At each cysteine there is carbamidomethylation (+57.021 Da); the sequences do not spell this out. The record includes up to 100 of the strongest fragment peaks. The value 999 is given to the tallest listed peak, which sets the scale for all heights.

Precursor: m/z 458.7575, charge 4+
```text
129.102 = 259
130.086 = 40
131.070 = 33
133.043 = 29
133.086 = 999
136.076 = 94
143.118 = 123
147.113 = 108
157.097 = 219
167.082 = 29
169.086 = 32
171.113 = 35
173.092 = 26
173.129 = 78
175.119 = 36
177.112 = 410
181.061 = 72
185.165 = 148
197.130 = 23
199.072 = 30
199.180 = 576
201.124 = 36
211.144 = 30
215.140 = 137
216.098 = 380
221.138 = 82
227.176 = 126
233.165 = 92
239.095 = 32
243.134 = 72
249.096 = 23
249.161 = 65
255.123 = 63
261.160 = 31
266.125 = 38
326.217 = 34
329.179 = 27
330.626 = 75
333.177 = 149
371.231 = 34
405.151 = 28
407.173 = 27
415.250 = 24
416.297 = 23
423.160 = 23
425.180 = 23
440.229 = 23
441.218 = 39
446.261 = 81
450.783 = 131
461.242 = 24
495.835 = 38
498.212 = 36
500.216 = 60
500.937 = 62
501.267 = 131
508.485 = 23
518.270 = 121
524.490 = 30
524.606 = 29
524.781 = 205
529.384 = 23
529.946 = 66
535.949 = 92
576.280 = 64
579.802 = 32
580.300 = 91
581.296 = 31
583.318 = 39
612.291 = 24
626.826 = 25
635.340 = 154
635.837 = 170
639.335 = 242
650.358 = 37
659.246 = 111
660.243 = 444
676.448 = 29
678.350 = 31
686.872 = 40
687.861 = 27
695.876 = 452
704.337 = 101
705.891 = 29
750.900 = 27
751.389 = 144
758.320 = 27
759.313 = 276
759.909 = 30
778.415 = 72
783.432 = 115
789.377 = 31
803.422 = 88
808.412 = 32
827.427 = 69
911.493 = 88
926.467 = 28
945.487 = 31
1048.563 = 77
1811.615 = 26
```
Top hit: LLSQLTQHQSIHIGEK
Confidence: 99%
Modified residues: none
Calculated monoisotopic mass: 1830.9952 Da
Precursor mass error: +3.1 ppm
Organism: Homo sapiens
Observed mass: 1831.001 Da
Matched peaks: 129.10: y1-H2O | 130.09: y1-NH3 | 147.11: y1 | 199.18: a2 | 227.18: b2 | 333.18: y3 | 446.26: y4 | 524.78: y9++ | 535.95: y14+++ | 579.80: y10-H2O++ | 580.30: y10-NH3++ | 583.32: y5 | 639.34: y11++ | 686.87: y12-H2O++ | 695.88: y12++ | 750.90: y13-H2O++ | 751.39: y13-NH3++ | 759.91: y13++ | 783.43: y7 | 803.42: y14++ | 911.49: y8 | 1048.56: y9

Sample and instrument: The sample was sourced from Homo sapiens. The sample: strain: U2OS; extract: His10-SUMO-2 conjugate purification (denaturing). Protease: trypsin. The experiment used HCD for fragmentation.